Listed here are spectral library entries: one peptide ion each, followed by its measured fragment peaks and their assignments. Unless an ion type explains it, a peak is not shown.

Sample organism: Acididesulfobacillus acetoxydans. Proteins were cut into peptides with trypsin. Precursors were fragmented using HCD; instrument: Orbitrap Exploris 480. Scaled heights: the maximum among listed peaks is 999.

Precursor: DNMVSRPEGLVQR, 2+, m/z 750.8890
175.120(242) = y1
230.078(155) = b2
361.120(173) = b3
572.356(135) = y5
693.373(999) = y12^2
741.878(115) = precursor-18^2
742.379(306) = precursor-17^2
798.451(199) = y7
929.421(120) = b8
1024.562(153) = y9-17
1326.661(132) = b12
Conf.: 0.99

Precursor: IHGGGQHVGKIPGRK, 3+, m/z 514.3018
110.072(320) = imm H
129.103(999) = y1-18
130.088(108) = y1-17
147.113(246) = y1
251.152(268) = b2
344.174(139) = b7^2
457.291(336) = y4
476.607(659) = y14^3
486.265(163) = b10^2
645.877(686) = y13^2
755.496(427) = y7
768.404(588) = b8-18
Conf.: 0.99

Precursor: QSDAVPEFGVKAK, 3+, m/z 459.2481
102.056(999) = imm E
120.082(469) = imm F
129.103(954) = y1-18
147.114(601) = y1
218.151(771) = y2
384.153(285) = b4-18
385.141(282) = b4-17
438.255(862) = y8^2
483.223(436) = b5-18
502.339(317) = y5
649.403(560) = y6
778.454(289) = y7
875.503(499) = y8
Conf.: 0.99